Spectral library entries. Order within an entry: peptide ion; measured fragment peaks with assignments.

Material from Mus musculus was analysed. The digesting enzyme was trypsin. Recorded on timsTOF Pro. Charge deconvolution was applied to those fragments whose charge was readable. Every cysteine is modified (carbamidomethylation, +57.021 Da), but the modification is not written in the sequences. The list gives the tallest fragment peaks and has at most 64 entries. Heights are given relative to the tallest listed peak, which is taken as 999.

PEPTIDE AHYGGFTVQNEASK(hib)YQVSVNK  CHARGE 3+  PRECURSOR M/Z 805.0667
360.226  20 [y3]; 447.257  157 [y4]; 481.229  26 [b9^2]; 538.752  13; 546.325  19 [y5]; 580.780  14; 596.824  12 [y10-17^2]; 604.275  14; 605.329  14 [y10^2]; 606.335  30
625.296  12; 631.293  13; 675.393  10; 734.323  23 [b7]; 735.318  24; 775.378  11; 781.875  12; 807.749  14; 833.390  49 [b8]; 837.446  131 [y7]
856.409  13; 861.895  20 [b15-17^2]; 961.450  36 [b9]; 974.962  12 [b17-18^2]; 1051.585  11 [y8]; 1138.622  60 [y9]; 1140.602  11; 1176.533  12; 1204.540  128 [b11]; 1209.645  28 [y10]
1257.569  21 [b12-18]; 1275.574  124 [b12]; 1362.622  30 [b13]; 1455.742  16; 1541.500  11; 1541.718  36; 1559.723  45 [b14-17]; 1577.765  32; 1580.795  37 [y13]; 1613.839  19
1739.813  60 [b15]; 1867.869  115 [b16]; 1950.909  17; 1966.933  175 [b17]; 1970.943  33; 2035.936  16 [b18-18]; 2053.964  102 [b18]; 2135.027  68 [b19-18]; 2153.027  45 [b19]; 2267.080  24 [b20]
2396.164  206; 2413.187  999 [prec]; 2416.974  16
Conf.: 0.90

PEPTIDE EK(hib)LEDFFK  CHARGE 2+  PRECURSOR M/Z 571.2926
240.136  14; 298.179  19; 308.157  78; 308.894  19; 326.170  176 [b2-18]; 328.177  27; 341.266  26; 390.870  18; 410.844  12; 415.765  25
421.242  22; 439.257  57 [b3-18]; 439.741  29; 439.961  14; 455.284  20; 456.281  22; 457.280  24; 485.804  14; 505.232  15 [internal-LEDF]; 511.755  16
540.286  26; 544.282  23; 556.039  13; 556.277  286 [y4]; 559.314  18; 566.255  20; 568.302  18 [b4-18]; 575.215  13; 586.306  29 [b4]; 610.972  22
665.316  28; 667.306  11 [y5-18]; 668.311  40; 683.326  16 [b5-18]; 685.319  426 [y5]; 686.956  10; 688.576  12; 691.774  35; 701.338  33 [b5]; 719.360  21
745.366  14; 780.390  11 [y6-18]; 788.451  12; 790.417  14; 798.403  999 [y6]; 804.384  19; 832.405  12; 849.400  14; 861.504  17; 881.499  57
996.476  19; 1004.495  14; 1012.535  86 [y7]; 1027.571  22; 1037.528  46; 1105.561  67; 1123.573  221; 1141.583  337 [prec]
Conf.: 0.90